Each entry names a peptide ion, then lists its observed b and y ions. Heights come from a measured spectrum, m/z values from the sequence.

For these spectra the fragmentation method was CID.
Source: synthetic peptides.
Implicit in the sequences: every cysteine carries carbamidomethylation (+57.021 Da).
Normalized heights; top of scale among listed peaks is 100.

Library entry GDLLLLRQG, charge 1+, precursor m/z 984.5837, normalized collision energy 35
512.308	2	b5
625.392	2	b6
781.493	8	b7
812.535	100	y7
909.552	3	b8

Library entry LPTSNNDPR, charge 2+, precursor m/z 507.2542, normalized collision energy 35
175.119	4	y1
272.172	91	y2
450.712	3	y8++
742.337	100	b7
803.364	2	y7

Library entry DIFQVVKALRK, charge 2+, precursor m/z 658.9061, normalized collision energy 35
229.118	7	b2
303.214	21	y2
357.753	5	y6++
376.187	17	b3
407.287	7	y7++
416.298	17	y3
451.261	5	b8++
471.316	21	y8++
487.335	69	y4
504.245	26	b4
507.803	7	b9++
544.851	98	y9++
585.853	64	b10++
601.393	79	y10++
603.314	100	b5
615.430	81	y5
702.382	17	b6
714.498	71	y6
813.567	57	y7
830.477	7	b7
901.514	10	b8
941.625	24	y8
1014.598	7	b9
1088.694	12	y9
1170.699	12	b10

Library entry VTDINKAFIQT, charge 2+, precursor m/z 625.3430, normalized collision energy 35
201.123	4	b2
248.124	14	y2
316.150	6	b3
361.208	11	y3
429.234	9	b4
445.243	2	b8++
501.785	12	b9++
508.277	10	y4
525.285	1	y9++
543.277	11	b5
565.814	100	b10++
575.809	3	y10++
579.314	5	y5
671.372	12	b6
707.409	5	y6
742.409	18	b7
821.452	18	y7
889.478	53	b8
934.536	4	y8
1002.562	73	b9
1049.563	13	y9
1130.620	3	b10

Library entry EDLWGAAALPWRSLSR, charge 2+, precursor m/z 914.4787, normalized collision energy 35
462.267	1	y4
507.796	1	y8++
543.314	1	y9++
642.862	2	y12++
683.849	1	b12++
735.902	2	y13++
743.336	1	b7
783.907	5	b14++
792.444	100	y14++
814.373	2	b8
849.957	13	y15++
901.500	2	y7
1210.589	1	b11
1453.722	1	b13
1653.838	2	b15

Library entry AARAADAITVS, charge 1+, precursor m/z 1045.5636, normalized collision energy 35
299.183	2	b3
441.257	4	b5
556.284	100	b6
627.321	6	b7
740.405	5	b8
841.453	10	b9
903.489	6	y9
940.521	45	b10
974.527	3	y10

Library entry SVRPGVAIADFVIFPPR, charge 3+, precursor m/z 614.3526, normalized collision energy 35
272.172	1	y2
315.192	3	y5++
343.209	3	b3
369.224	70	y3
390.740	3	b8++
426.259	4	b9++
438.261	3	y7++
483.772	6	b10++
495.774	2	y8++
497.283	1	b5
516.293	53	y4
531.293	1	y9++
557.306	25	b11++
587.835	5	y10++
596.352	19	b6
606.840	54	b12++
629.377	37	y5
663.382	58	b13++
667.389	2	b7
701.398	2	y13++
728.445	32	y6
736.917	100	b14++
780.473	2	b8
785.443	2	b15++
851.510	1	b9
875.514	2	y7
966.537	2	b10
990.541	2	y8
1113.605	3	b11
1212.674	2	b12

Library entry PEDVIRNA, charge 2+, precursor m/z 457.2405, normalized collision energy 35
204.098	2	y2
227.103	22	b2
342.130	25	b3
344.193	2	y6++
355.695	7	b6++
360.199	24	y3
408.714	1	y7++
412.717	25	b7++
441.198	16	b4
473.283	30	y4
554.282	6	b5
572.352	22	y5
687.378	100	y6
710.383	9	b6
816.421	26	y7
824.426	2	b7

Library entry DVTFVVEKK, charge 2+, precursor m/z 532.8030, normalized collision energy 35
215.103	18	b2
275.208	34	y2
316.150	15	b3
375.231	4	y6++
404.250	9	y3
425.755	100	y7++
459.750	1	b8++
463.219	8	b4
475.289	39	y8++
503.319	32	y4
562.287	13	b5
602.387	39	y5
661.356	11	b6
749.456	43	y6
790.398	15	b7
850.503	75	y7
918.493	2	b8

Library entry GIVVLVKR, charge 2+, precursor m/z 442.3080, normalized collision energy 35
171.113	25	b2
175.119	11	y1
258.187	6	y4++
270.181	42	b3
303.214	12	y2
307.721	25	y5++
355.252	2	b7++
357.255	100	y6++
369.250	19	b4
402.282	42	y3
413.797	4	y7++
482.334	13	b5
515.366	81	y4
581.402	9	b6
614.435	83	y5
713.503	41	y6